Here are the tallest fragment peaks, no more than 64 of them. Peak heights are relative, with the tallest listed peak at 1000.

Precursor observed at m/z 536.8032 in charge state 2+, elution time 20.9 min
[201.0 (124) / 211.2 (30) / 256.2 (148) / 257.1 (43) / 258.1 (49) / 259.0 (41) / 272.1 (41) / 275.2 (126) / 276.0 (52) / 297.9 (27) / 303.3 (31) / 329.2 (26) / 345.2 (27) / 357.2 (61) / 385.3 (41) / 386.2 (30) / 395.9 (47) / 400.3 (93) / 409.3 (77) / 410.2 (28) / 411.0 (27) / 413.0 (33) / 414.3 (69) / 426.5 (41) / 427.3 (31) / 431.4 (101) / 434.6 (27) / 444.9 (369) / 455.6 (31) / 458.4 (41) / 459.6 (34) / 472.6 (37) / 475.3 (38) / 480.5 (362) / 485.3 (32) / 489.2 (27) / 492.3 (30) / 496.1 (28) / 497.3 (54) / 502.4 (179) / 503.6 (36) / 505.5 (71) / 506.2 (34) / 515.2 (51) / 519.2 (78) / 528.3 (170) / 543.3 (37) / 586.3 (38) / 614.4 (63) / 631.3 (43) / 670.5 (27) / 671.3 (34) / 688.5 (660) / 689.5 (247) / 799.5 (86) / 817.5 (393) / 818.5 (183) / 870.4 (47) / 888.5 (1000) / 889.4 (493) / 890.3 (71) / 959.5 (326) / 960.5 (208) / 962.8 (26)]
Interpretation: LAAEGEAGVKK
Posterior probability: 0.99
Chemical formula: C46H81N13O16
Calculated mass: 1071.5924 Da
Mass error: -0.5 ppm
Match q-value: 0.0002
Measured neutral mass: 1071.592 Da
Peptide ends: one end was not made by the enzyme
Peak annotations: 888.5 y9 | 688.5 y7 | 889.4 y9 isotope | 817.5 y8 | 444.9 y9 2+ | 480.5 y10 2+ | 959.5 y10 | 689.5 y7 isotope | 960.5 y10 isotope | 818.5 y8 isotope | 502.4 y5 | 256.2 b3 | 275.2 y2 | 431.4 y4 | 400.3 y8-H2O 2+ | 799.5 y8-H2O | 631.3 y6 | 385.3 b4 | 503.6 y5 isotope | 485.3 y5-NH3 | 670.5 y7-H2O

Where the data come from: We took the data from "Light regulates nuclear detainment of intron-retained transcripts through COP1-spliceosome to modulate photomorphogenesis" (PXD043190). The sample originates from Arabidopsis thaliana. The sample: genotype: DCS6 overexpression (YFP tag); treatment: immunoprecipitation bait DCS6 (YFP tag). Enzyme: trypsin. How were the spectra acquired? On Orbitrap Fusion, using HCD. Fragment m/z values are accurate only to about 0.5.